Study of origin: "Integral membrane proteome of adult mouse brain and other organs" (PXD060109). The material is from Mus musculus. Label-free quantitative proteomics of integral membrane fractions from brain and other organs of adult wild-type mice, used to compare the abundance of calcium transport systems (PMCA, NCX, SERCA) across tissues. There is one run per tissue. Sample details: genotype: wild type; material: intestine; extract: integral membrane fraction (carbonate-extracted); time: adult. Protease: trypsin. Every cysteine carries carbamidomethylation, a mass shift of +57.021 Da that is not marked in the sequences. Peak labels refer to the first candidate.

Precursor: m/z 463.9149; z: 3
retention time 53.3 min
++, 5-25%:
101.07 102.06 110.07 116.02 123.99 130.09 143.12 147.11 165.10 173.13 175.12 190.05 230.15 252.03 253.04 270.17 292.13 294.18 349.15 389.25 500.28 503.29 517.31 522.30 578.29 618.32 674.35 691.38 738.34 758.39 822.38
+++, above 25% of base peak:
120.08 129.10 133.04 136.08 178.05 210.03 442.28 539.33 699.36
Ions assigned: 539.33 y5 | 133.04 immonium C(cam) | 442.28 y4 | 136.08 immonium Y | 699.36 y6 | 270.17 y5++ | 175.12 y1 | 578.29 b5 | 691.38 b6 | 101.07 immonium Q | 349.15 int(YQG) | 294.18 int(PPV) | 674.35 b6-NH3 | 230.15 b2 | 522.30 y5-NH3
Leading candidate: TKYQGICPPVAR
Est. probability: 99%
Modified residues: only the fixed ones | Backbone bonds with an ion: 6 of 11 | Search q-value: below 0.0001 | Protein match: Angiotensin-converting enzyme (Ace, P09470) | Protein positions: 502-513 | Organism: Mus musculus | Observed mass: 1388.723 Da | Stretches of unproven order: T1-K2, Y3-G5, P9-A11